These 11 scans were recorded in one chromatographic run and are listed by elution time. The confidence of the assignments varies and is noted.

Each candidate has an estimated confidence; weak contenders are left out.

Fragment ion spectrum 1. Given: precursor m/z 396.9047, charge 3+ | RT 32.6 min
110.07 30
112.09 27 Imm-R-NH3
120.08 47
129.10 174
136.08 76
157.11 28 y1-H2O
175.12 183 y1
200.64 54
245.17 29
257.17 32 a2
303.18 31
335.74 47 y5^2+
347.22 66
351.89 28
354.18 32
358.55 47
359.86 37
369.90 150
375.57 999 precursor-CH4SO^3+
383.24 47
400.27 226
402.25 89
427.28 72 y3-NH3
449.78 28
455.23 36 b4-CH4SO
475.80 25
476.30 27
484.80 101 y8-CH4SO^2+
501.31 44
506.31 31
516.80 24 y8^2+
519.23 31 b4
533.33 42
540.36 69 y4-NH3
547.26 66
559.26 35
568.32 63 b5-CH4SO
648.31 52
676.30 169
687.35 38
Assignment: RQM[Oxidation]SLLLRR (prob. 90%)
Modifications: oxidation on M3 | Organism: Homo sapiens | Residues whose order the peaks leave open: Q2-S4, L5-R8

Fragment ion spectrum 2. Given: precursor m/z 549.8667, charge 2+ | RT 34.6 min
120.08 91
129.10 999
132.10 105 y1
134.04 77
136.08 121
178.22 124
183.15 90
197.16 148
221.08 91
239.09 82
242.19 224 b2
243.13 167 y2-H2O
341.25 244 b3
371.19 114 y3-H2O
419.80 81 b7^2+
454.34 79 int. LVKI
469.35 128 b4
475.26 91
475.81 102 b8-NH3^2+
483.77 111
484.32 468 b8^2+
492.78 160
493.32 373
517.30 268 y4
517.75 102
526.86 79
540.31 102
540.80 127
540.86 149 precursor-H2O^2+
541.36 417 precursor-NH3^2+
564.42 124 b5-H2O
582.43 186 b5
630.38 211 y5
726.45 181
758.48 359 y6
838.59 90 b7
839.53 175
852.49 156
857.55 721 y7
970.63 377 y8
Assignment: KLVKIKQEI (prob. 99%)
Modifications: none | Organism: Homo sapiens | Residues whose order the peaks leave open: K6-Q7

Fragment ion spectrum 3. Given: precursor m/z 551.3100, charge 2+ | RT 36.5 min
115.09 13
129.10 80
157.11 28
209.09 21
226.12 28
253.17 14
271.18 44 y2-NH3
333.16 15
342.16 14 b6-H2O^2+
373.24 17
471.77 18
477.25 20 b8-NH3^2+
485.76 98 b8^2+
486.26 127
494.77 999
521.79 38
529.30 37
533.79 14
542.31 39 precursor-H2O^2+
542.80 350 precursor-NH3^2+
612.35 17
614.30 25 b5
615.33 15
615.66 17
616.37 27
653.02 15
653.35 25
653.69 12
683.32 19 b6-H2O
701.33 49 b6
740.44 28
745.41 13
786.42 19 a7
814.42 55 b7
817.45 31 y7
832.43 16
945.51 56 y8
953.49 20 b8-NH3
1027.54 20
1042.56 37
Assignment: RQNNTSLRL (prob. 99%)
Modifications: none | Organism: Homo sapiens | Residues whose order the peaks leave open: N3-T5

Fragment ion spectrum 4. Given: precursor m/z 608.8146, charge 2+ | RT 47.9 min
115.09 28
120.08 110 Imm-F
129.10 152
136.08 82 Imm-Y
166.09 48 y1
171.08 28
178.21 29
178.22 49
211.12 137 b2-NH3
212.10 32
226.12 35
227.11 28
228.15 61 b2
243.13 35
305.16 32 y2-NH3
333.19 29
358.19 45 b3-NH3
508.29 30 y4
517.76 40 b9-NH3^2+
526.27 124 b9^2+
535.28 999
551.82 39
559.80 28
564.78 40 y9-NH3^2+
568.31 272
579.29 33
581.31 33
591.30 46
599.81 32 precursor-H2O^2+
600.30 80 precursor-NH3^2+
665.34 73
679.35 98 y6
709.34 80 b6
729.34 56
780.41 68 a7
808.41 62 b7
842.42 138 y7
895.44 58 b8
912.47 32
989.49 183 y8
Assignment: ARFYGNVSRF (prob. 99%)
Modifications: none | Organism: Homo sapiens | Residues whose order the peaks leave open: A1-R2, G5-N6

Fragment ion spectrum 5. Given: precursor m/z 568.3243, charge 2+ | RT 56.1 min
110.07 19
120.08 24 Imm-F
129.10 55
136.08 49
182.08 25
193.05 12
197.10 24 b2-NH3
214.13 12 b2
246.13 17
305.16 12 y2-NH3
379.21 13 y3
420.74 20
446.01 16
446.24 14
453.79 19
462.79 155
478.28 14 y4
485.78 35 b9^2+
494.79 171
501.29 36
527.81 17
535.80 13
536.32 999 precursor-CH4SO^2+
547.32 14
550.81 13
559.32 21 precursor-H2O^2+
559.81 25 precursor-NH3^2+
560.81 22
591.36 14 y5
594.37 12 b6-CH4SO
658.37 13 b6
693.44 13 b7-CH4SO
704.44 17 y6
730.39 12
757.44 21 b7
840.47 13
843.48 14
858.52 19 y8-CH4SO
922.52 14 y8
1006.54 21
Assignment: GRAM[Oxidation]LLVGRF (prob. 90%)
Modifications: oxidation on M4 | Organism: Homo sapiens | Residues whose order the peaks leave open: G1-R2, A3-M4, G8-R9

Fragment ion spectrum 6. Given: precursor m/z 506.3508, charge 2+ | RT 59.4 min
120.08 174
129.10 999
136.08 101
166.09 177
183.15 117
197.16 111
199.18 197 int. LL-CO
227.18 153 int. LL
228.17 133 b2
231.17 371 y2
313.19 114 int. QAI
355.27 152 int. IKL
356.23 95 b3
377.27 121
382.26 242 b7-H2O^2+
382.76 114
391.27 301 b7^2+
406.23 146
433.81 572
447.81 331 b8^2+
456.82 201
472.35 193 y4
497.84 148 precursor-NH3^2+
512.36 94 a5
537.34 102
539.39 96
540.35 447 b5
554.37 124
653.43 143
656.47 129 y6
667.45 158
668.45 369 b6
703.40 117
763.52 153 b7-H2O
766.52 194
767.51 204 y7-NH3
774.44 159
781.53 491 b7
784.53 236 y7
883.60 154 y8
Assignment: KVQAIKLLV (prob. 99%)
Modifications: none | Organism: Homo sapiens | Residues whose order the peaks leave open: A4-I5

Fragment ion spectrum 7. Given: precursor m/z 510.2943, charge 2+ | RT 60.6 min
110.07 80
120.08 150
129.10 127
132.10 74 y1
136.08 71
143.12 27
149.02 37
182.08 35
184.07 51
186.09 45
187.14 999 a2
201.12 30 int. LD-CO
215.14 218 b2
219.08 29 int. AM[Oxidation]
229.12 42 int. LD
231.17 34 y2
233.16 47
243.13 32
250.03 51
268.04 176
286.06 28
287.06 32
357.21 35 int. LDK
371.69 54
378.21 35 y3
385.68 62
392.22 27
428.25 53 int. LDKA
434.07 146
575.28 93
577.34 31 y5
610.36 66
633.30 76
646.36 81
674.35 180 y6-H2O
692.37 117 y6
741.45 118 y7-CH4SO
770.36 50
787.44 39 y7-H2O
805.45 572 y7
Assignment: TILDKAM[Oxidation]VL (prob. 99%)
Modifications: oxidation on M7 | Organism: Homo sapiens | Residues whose order the peaks leave open: T1-I2, K5-A6

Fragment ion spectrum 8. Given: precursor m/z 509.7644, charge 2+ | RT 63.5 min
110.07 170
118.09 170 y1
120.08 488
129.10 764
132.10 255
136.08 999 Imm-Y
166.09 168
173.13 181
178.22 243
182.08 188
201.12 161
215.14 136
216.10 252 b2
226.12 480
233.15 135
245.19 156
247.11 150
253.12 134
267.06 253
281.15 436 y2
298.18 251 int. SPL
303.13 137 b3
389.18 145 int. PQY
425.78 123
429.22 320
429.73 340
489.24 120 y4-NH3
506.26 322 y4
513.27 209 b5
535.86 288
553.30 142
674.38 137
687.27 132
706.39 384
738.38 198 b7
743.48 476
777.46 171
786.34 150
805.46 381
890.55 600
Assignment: SQSPLPQYV (prob. 99%)
Modifications: none | Organism: Homo sapiens | Residues whose order the peaks leave open: S1-Q2, P4-L5, P6-Q7

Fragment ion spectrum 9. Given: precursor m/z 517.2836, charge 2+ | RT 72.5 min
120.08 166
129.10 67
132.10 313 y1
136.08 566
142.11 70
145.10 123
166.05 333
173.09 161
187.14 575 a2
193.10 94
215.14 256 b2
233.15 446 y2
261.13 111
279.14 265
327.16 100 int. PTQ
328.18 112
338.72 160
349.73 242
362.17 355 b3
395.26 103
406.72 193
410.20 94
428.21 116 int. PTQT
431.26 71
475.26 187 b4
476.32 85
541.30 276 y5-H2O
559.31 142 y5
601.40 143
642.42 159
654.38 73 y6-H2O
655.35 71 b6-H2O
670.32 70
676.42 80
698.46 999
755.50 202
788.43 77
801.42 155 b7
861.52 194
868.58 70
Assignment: TLM[Oxidation]LPTQTI (prob. 99%)
Modifications: oxidation on M3 | Organism: Homo sapiens | Residues whose order the peaks leave open: T1-L2, P5-Q7

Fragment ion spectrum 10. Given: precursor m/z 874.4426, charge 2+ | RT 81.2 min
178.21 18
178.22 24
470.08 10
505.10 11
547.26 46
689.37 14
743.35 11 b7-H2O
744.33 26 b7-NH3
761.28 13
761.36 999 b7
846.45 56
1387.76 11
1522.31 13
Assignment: ATTRVCELLKYQGEH (prob. 55%)

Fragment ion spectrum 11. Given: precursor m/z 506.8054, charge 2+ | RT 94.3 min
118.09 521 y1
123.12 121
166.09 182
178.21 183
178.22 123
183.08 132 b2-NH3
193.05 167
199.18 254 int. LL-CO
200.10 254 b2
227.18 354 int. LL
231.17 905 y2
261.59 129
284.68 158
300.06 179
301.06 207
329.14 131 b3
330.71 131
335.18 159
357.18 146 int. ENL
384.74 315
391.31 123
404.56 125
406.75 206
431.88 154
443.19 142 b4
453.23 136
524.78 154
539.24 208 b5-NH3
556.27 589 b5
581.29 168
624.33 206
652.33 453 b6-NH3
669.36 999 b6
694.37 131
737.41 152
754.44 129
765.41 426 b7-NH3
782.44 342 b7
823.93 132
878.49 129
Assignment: AQENLLLLV (prob. 99%)
Modifications: none | Organism: Homo sapiens | Residues whose order the peaks leave open: A1-Q2

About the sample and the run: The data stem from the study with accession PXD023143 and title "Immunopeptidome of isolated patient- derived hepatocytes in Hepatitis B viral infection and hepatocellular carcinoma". Sample source (organism): Homo sapiens. The study maps HLA class I peptides presented by primary hepatocytes isolated from liver tissue of patients with HBV infection and/or hepatocellular carcinoma, to find HBV-derived and tumour-associated antigen peptides for immunotherapy. Hepatocytes from tumour-free and tumour tissues were isolated without perfusion, HLA-I complexes were immunoprecipitated, and the eluted peptides were identified by LC-MS/MS. Conditions of this sample: extract: HLA-I bound peptides (immunoprecipitation). The peptides were not produced by a protease digestion step. The instrument was Orbitrap Fusion Lumos, and the fragmentation method was HCD.